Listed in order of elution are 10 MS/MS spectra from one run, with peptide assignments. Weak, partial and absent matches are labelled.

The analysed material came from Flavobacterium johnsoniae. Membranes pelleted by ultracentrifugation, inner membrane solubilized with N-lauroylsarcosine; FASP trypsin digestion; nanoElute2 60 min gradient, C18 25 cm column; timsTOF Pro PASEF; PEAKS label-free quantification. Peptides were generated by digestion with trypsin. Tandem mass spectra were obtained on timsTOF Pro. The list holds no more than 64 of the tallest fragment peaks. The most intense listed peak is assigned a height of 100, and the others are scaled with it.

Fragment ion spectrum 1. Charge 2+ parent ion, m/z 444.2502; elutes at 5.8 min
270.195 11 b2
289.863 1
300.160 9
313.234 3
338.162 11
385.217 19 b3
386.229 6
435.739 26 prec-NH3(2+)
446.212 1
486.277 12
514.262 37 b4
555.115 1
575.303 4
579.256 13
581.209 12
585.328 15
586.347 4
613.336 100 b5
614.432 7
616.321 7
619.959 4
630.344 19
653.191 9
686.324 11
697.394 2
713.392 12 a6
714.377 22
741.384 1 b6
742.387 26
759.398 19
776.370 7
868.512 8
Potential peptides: {"LRDEVQK": "long shot"}

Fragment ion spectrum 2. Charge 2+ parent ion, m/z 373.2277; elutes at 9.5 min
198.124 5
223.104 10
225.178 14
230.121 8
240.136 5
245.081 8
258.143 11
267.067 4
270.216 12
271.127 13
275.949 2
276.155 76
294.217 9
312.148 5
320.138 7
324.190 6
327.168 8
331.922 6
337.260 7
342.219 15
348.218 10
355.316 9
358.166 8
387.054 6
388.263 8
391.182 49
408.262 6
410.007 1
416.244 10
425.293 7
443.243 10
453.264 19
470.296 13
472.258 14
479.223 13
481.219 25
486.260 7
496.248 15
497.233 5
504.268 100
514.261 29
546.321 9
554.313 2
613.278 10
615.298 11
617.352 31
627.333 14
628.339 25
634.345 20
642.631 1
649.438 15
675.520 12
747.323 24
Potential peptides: no peptide assigned

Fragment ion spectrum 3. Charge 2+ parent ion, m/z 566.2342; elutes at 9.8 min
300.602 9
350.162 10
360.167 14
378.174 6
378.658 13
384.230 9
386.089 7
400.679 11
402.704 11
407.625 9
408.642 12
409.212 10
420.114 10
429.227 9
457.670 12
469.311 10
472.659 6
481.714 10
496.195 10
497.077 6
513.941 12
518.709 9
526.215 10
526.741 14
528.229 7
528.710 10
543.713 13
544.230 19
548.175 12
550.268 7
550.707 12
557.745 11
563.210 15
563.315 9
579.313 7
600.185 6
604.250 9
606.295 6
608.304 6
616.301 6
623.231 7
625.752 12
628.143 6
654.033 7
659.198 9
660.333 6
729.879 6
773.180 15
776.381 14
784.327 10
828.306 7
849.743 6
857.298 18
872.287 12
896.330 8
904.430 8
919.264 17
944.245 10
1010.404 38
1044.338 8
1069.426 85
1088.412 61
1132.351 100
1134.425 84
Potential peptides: no peptide assigned

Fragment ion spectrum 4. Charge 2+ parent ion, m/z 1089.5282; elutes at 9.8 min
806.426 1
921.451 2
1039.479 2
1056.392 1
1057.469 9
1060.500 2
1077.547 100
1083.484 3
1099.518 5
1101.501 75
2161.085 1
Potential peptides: not identified

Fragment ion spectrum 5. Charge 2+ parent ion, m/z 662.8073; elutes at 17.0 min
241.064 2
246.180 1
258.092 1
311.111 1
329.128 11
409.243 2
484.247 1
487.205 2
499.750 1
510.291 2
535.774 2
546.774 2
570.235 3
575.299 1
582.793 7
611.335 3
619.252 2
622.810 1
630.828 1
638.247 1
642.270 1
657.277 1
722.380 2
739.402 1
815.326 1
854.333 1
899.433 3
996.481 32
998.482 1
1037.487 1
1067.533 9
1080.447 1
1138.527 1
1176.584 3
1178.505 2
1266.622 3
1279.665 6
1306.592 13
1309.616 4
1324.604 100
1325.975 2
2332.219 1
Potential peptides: no confident match

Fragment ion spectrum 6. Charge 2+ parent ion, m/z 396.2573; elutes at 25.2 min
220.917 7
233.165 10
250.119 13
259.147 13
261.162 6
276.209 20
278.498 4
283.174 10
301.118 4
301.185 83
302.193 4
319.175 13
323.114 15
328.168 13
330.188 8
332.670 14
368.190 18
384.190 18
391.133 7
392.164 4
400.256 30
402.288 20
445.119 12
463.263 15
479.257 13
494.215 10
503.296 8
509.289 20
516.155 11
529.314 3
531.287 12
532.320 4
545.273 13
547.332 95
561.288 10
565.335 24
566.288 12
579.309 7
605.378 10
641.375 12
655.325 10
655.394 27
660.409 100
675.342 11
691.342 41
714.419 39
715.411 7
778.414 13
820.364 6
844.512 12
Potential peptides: unassigned

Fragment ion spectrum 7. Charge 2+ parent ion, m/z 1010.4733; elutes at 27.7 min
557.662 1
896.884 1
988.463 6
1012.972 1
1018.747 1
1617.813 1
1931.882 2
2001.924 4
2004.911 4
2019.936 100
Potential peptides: no peptide assigned

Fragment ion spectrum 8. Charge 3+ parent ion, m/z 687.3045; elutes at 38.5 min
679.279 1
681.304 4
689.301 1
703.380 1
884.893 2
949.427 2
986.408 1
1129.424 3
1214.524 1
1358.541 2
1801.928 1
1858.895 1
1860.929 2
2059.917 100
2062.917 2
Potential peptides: none found

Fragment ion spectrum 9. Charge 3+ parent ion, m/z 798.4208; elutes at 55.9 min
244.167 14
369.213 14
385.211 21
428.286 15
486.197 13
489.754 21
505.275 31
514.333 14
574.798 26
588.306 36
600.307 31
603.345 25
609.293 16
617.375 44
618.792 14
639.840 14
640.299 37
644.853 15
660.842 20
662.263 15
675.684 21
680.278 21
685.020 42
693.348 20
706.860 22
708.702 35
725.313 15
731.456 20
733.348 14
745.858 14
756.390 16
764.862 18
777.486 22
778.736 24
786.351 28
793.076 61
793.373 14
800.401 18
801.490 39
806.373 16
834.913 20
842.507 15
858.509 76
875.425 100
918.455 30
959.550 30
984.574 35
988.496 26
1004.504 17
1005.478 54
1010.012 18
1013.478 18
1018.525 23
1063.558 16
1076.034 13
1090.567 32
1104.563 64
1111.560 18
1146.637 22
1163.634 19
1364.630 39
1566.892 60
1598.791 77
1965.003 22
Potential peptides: none found

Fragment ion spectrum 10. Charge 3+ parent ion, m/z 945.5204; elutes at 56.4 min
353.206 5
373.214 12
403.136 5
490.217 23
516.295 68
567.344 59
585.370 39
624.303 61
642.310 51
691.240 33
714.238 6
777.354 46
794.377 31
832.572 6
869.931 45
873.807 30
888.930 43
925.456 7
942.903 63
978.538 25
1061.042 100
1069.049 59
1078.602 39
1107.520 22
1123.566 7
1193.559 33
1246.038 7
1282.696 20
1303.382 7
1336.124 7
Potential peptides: unassigned